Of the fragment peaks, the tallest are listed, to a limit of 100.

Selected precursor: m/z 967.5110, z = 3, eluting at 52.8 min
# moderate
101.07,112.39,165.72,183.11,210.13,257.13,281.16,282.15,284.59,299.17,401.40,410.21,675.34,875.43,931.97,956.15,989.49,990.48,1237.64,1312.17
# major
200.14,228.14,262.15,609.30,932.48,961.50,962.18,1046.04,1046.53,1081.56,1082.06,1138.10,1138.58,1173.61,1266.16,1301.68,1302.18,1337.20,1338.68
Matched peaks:
262.15  y2+
675.34  y11++
875.43  y15++
931.97  y16++
989.49  y17++
1046.04  y18++
1081.56  y19++
1138.10  y20++
1173.61  y21++
1237.64  y22++
1266.16  y23++
1301.68  y24++
1337.20  y25++
228.14  b2+
299.17  b3+
210.13  b2-H2O+
281.16  b3-H2O+
282.15  b3-NH3+
410.21  b5-NH3+
609.30  b7-NH3+
101.07  a1+
200.14  a2+
961.50  precursor-H2O+++
257.13  AGQ internal
932.48  y16++ iso1
1082.06  y19++ iso1
1302.18  y24++ iso1
Potential peptides:
  QVAAGQALALDLASLEPTWFGLDRDSR | 0.99
Theoretical neutral mass: 2899.4828 Da
Precursor mass error: +9.8 ppm
Cleavages seen: 13 of 26
Observed mass: 2899.511 Da
Stretches of unproven order: Q1-V2, A13-E16, P17-D25, S26-R27

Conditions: Sample conditions: material: cells; genotype: wild type; treatment: electron donor: methanol; dose: 20 mM; medium: sulfate basal medium with cobalt and vitamin B12; time: mid-exponential phase. For digestion, trypsin was used. Fragmentation by HCD; spectra measured on Orbitrap Exploris 480.